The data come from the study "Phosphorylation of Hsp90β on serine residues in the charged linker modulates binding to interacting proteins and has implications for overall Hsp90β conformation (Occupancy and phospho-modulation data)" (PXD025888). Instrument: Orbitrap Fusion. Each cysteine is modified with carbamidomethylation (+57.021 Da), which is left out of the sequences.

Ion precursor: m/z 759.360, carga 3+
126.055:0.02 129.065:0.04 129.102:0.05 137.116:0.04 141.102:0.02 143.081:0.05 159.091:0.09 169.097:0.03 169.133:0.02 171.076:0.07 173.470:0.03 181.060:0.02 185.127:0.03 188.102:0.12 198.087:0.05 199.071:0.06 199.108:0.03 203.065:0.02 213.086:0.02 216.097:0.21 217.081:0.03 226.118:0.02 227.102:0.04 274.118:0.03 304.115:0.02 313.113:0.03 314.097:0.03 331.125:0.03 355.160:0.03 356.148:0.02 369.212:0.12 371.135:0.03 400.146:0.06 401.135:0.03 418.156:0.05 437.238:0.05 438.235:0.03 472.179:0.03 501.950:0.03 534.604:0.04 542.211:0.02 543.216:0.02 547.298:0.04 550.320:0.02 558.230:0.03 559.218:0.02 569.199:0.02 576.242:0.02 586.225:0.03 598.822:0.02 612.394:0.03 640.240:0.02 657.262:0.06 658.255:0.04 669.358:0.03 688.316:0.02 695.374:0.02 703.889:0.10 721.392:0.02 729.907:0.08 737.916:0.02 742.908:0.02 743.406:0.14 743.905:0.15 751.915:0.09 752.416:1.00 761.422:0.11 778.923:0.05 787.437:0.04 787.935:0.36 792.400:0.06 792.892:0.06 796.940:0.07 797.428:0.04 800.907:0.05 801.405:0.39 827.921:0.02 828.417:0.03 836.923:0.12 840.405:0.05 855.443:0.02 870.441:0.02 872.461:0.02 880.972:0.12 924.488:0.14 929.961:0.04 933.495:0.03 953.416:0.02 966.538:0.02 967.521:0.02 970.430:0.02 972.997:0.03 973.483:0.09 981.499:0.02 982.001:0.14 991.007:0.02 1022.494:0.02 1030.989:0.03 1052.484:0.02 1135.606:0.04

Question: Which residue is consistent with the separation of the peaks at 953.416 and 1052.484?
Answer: The residue matching the gap of 99.068 is valine (V), residue mass 99.068.

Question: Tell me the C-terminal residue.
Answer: Arginine [R].

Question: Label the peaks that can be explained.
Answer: 141.102 [int(AP-CO)]; 159.091 [immonium W]; 169.097 [int(AP)]; 185.127 [y1]; 188.102 [a2]; 198.087 [b2-H2O]; 199.071 [b2-NH3]; 203.065 [int(DS)]; 216.097 [b2]; 217.081 [int(TD)]; 274.118 [int(SW)]; 304.115 [int(TDS)]; 313.113 [b3-H2O]; 314.097 [b3-NH3]; 331.125 [b3]; 369.212 [y3]; 400.146 [b4-H2O]; 418.156 [b4]; 437.238 [int(PPLE)]; 438.235 [y4-H3PO4]; 550.320 [int(PPLEI)]; 586.225 [b5-H2O]; 598.822 [y10-H3PO4^2+]; 657.262 [b6-H2O]; 658.255 [b6-H2O isotope]; 703.889 [y12-H3PO4^2+]; 752.416 [y13-H3PO4^2+]; 787.935 [y14-H3PO4^2+]; 792.400 [y13-H2O^2+]; 792.892 [y13-NH3^2+]; 801.405 [y13^2+]; 827.921 [y14-H2O^2+]; 828.417 [y14-NH3^2+]; 836.923 [y14^2+]; 855.443 [y7-H3PO4]; 880.972 [y15-H3PO4^2+]; 924.488 [y16-H3PO4^2+]; 929.961 [y15^2+]; 953.416 [y7]; 973.483 [y16^2+]; 982.001 [y17-H3PO4^2+]; 1030.989 [y17^2+]; 1052.484 [y8]

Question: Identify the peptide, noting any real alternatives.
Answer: NTDSWAPPLEIVNHR[Label:13C(6)15N(4)]S[Phospho]PSR[Label:13C(6)15N(4)] - 0.95

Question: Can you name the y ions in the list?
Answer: y1, y3, y7, y8, y13, y14, y15, y16 and y17.

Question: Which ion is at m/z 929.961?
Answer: m/z 929.961 represents y15^2+, namely the last 15 residues (WAPPLEIVNHRSPSR), charge 2+.

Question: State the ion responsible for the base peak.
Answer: The peak at m/z 752.416 is y13-H3PO4^2+: the last 13 residues (PPLEIVNHRSPSR), charge 2+ after loss of phosphoric acid.